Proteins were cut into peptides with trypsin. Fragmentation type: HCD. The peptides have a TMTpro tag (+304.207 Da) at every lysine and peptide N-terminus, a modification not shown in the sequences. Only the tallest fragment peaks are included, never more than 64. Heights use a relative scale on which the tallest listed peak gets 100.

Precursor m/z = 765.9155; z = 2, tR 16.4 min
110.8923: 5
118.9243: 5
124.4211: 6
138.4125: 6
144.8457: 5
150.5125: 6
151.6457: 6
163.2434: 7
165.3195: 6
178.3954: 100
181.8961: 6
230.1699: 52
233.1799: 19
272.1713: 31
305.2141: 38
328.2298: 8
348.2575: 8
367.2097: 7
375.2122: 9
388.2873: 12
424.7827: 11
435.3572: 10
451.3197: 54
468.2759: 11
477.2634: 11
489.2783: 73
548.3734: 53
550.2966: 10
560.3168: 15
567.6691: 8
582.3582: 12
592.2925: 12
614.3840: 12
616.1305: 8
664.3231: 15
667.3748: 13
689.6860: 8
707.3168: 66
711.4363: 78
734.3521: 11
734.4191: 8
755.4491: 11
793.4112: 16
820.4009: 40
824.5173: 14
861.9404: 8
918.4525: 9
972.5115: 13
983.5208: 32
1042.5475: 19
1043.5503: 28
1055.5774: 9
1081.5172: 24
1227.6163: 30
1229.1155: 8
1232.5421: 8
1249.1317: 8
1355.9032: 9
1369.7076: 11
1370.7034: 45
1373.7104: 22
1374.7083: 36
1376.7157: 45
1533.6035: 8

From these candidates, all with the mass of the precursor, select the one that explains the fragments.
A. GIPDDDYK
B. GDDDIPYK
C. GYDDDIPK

B. The matched b and y ions number 2 for A, 8 for B and 2 for C.

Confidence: 0.98
Peak annotations: whole tag (305.2141) | y1 (451.3197) | b2 (477.2634) | b3 (592.2925) | y2 (614.3840) | b4 (707.3168) | y3 (711.4363) | b5 (820.4009) | y4 (824.5173)